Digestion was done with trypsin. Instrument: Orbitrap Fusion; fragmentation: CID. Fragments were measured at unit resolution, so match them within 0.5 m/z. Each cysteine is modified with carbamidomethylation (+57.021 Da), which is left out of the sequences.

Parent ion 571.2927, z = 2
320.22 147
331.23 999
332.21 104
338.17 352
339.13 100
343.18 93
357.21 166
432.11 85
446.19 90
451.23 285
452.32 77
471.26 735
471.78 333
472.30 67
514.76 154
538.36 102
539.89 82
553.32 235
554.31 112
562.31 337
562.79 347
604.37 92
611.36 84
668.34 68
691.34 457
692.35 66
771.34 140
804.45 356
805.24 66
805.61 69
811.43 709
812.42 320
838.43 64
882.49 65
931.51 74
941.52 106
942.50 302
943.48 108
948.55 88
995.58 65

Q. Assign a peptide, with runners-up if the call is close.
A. SLHLSSADPSK 0.99

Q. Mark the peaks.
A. 331.23 (y3) | 446.19 (y4) | 604.37 (y6) | 691.34 (y7) | 804.45 (y8) | 941.52 (y9) | 471.26 (y9^2) | 338.17 (b3) | 451.23 (b4) | 538.36 (b5) | 811.43 (b8) | 995.58 (b10) | 320.22 (b3-H2O) | 668.34 (a7) | 562.31 (p-H2O^2) | 452.32 (b4 isotope) | 692.35 (y7 isotope) | 812.42 (b8 isotope)

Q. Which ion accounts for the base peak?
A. m/z 331.23 is identified as y3, representing the last 3 residues (PSK), charge 1+.